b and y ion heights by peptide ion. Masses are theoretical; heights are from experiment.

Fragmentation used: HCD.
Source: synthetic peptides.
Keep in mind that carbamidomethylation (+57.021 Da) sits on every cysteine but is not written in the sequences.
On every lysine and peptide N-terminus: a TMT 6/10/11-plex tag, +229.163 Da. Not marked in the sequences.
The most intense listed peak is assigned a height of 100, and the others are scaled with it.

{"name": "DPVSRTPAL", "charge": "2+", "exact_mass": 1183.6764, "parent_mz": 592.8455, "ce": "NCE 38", "peaks": [[132.102, 2, "y_1"], [203.139, 3, "y_2"], [300.192, 21, "y_3"], [345.197, 100, "b_1"], [392.729, 23, "b_5^2+"], [401.239, 5, "y_4"], [420.751, 5, "y_8^2+"], [442.250, 5, "b_2"], [443.253, 12, "b_6^2+"], [491.780, 2, "b_7^2+"], [527.298, 10, "b_8^2+"], [541.318, 22, "b_3"], [557.341, 2, "y_5"], [628.350, 7, "b_4"], [644.373, 3, "y_6"], [743.441, 3, "y_7"], [784.451, 1, "b_5"], [840.494, 97, "y_8"]]}

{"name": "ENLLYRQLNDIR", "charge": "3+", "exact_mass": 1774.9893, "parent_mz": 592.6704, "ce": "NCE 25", "peaks": [[175.119, 3, "y_1"], [288.203, 68, "y_2"], [744.904, 100, "b_10^2+"], [801.446, 3, "b_11^2+"]]}

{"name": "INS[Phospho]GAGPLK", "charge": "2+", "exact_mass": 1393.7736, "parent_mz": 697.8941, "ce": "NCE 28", "peaks": [[343.254, 68, "b_1"], [376.276, 83, "y_1"], [457.297, 34, "b_2"], [489.360, 10, "y_2"], [586.413, 47, "y_3"], [643.434, 86, "y_4"], [714.471, 15, "y_5"], [752.354, 31, "b_5"], [771.493, 100, "y_6"], [809.376, 23, "b_6"], [1019.512, 15, "b_8"], [1052.534, 10, "y_8"]]}

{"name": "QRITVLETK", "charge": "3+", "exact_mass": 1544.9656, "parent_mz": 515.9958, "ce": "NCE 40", "peaks": [[257.669, 40, "b_2^2+"], [358.229, 12, "b_1"], [364.734, 23, "b_4^2+"], [376.276, 100, "y_1"], [414.269, 24, "b_5^2+"], [470.811, 23, "b_6^2+"], [477.323, 90, "y_2"], [514.330, 8, "b_2"], [535.332, 34, "b_7^2+"], [606.366, 79, "y_3"], [719.450, 54, "y_4"], [728.462, 10, "b_4"], [818.518, 15, "y_5"], [827.530, 14, "b_5"], [919.566, 9, "y_6"], [940.614, 13, "b_6"], [1032.650, 10, "y_7"], [1069.657, 16, "b_7"]]}

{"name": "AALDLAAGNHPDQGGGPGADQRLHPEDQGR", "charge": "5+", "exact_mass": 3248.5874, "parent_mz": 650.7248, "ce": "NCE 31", "peaks": [[175.119, 6, "y_1"], [232.140, 2, "y_2"], [301.207, 4, "b_1"], [351.164, 20, "y_6^2+"], [360.199, 30, "y_3"], [372.244, 16, "b_2"], [412.546, 4, "y_10^3+"], [475.226, 9, "y_4"], [476.236, 2, "y_8^2+"], [485.328, 16, "b_3"], [525.926, 10, "y_14^3+"], [544.933, 2, "y_15^3+"], [554.286, 1, "y_9^2+"], [582.322, 6, "b_10^2+"], [600.355, 100, "b_4"], [604.269, 7, "y_5"], [618.316, 34, "y_10^2+"], [675.829, 4, "y_11^2+"], [688.362, 4, "b_12^2+"], [696.326, 7, "y_20^3+"], [701.321, 16, "y_6"], [711.348, 5, "y_12^2+"], [713.440, 29, "b_5"], [739.858, 12, "y_13^2+"], [742.013, 2, "y_21^3+"], [752.391, 4, "b_13^2+"], [767.051, 3, "b_22^3+"], [780.902, 3, "b_14^2+"], [784.477, 9, "b_6"], [788.385, 13, "y_14^2+"], [799.034, 4, "y_23^3+"], [809.413, 5, "b_15^2+"], [816.896, 5, "y_15^2+"], [822.713, 12, "y_24^3+"], [837.924, 11, "b_16^2+"], [845.406, 5, "y_16^2+"], [846.392, 14, "y_25^3+"], [850.432, 5, "b_24^3+"], [855.514, 4, "b_7"], [873.917, 11, "y_17^2+"], [884.087, 1, "y_26^3+"], [912.535, 3, "b_8"], [937.946, 10, "y_18^2+"], [951.464, 3, "y_8"], [995.460, 7, "y_19^2+"], [1007.993, 2, "b_20^2+"], [1026.578, 10, "b_9"], [1043.986, 32, "y_20^2+"], [1163.637, 3, "b_10"], [1235.624, 3, "y_10"]]}

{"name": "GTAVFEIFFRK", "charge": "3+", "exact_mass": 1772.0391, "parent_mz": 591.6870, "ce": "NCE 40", "peaks": [[266.692, 2, "y_2^2+"], [287.192, 12, "b_1"], [340.226, 6, "y_3^2+"], [376.276, 66, "y_1"], [388.239, 16, "b_2"], [413.760, 7, "y_4^2+"], [459.276, 55, "b_3"], [470.303, 69, "y_5^2+"], [532.377, 4, "y_2"], [534.824, 4, "y_6^2+"], [558.345, 100, "b_4"], [608.358, 8, "y_7^2+"], [657.892, 7, "y_8^2+"], [679.445, 5, "y_3"], [693.411, 13, "y_9^2+"], [699.393, 9, "b_10^2+"], [705.413, 49, "b_5"], [743.935, 7, "y_10^2+"], [826.514, 9, "y_4"], [834.456, 76, "b_6"], [939.598, 7, "y_5"], [947.540, 16, "b_7"], [1068.640, 7, "y_6"], [1094.608, 5, "b_8"], [1215.709, 12, "y_7"], [1241.677, 2, "b_9"], [1314.777, 4, "y_8"], [1385.814, 1, "y_9"]]}

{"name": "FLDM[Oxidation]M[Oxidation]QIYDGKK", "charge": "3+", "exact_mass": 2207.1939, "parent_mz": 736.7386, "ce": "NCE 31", "peaks": [[367.270, 1, "y_2^2+"], [376.276, 7, "y_1"], [377.239, 11, "b_1"], [395.781, 100, "y_3^2+"], [453.295, 6, "y_4^2+"], [490.323, 7, "b_2"], [534.826, 9, "y_5^2+"], [591.368, 5, "y_6^2+"], [605.350, 30, "b_3"], [655.398, 5, "y_7^2+"], [728.915, 3, "y_8^2+"], [752.385, 5, "b_4"], [790.555, 10, "y_3"], [802.433, 10, "y_9^2+"], [859.947, 3, "y_10^2+"], [905.582, 8, "y_4"], [916.489, 5, "y_11^2+"], [916.970, 4, "b_11^2+"], [1068.645, 15, "y_5"], [1140.563, 2, "b_7"], [1181.729, 3, "y_6"], [1418.653, 9, "b_9"]]}

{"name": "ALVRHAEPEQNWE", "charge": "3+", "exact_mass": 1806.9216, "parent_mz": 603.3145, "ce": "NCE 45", "peaks": [[148.060, 26, "y_1"], [301.207, 22, "b_1"], [334.140, 7, "y_2"], [335.234, 16, "b_4^2+"], [403.764, 17, "b_5^2+"], [414.291, 30, "b_2"], [439.282, 25, "b_6^2+"], [503.803, 100, "b_7^2+"], [513.360, 16, "b_3"], [552.330, 21, "b_8^2+"], [616.851, 55, "b_9^2+"], [669.461, 9, "b_4"], [680.880, 36, "b_10^2+"], [737.902, 17, "b_11^2+"], [1006.600, 8, "b_7"]]}

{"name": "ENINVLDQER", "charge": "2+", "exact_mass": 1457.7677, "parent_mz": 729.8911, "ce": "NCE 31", "peaks": [[175.119, 29, "y_1"], [304.162, 1, "y_2"], [359.213, 19, "b_1"], [432.220, 100, "y_3"], [473.256, 14, "b_2"], [547.247, 6, "y_4"], [586.340, 15, "b_3"], [660.331, 8, "y_5"], [700.383, 19, "b_4"], [759.400, 4, "y_6"], [799.451, 33, "b_5"], [873.442, 16, "y_7"], [912.535, 22, "b_6"], [986.527, 7, "y_8"], [1027.562, 77, "b_7"], [1100.569, 19, "y_9"], [1155.621, 6, "b_8"], [1284.663, 18, "b_9"]]}